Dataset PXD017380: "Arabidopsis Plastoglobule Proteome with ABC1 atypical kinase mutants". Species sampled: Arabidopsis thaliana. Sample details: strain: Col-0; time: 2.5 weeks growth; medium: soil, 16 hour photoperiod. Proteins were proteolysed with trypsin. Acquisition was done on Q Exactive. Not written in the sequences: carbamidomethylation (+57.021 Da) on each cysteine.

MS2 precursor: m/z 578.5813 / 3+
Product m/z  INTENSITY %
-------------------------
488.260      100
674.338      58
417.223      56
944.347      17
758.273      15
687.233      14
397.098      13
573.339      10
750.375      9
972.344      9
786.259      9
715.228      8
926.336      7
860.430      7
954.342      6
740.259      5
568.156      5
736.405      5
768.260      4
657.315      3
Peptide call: no reliable match